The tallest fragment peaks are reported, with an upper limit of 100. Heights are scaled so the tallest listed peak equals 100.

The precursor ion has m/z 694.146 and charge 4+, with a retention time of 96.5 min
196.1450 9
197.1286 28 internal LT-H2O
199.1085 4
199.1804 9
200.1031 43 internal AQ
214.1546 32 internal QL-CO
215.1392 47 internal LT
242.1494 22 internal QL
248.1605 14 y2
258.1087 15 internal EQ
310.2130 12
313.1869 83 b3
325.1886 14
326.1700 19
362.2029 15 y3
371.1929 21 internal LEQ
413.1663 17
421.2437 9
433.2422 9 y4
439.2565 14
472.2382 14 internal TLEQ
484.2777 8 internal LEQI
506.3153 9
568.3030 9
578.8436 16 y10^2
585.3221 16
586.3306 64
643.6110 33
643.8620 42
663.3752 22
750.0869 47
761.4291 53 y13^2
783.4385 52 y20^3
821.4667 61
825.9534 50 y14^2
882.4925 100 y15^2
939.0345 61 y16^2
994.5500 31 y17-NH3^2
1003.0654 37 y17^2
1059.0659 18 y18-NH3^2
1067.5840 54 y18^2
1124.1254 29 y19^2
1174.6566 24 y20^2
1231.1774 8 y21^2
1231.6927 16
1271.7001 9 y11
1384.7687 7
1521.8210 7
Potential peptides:
- LAQLTLEQILEHLDNLRLNLANTK, 99%
Calculated mass: 2772.5498 Da
Intensity explained: 67%
Bond coverage: 14 of 23
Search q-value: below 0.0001
Protein's organism: Mus musculus
Neutral mass: 2772.555 Da

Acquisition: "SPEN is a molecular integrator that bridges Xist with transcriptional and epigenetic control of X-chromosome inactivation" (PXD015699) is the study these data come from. Origin (species): Mus musculus. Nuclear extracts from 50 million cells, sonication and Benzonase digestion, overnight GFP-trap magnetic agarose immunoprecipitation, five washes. The sample: material: nuclear extract; extract: GFP-trap immunoprecipitate. Peptides were produced with trypsin as the protease. Which instrument and fragmentation? Q Exactive HF-X and HCD.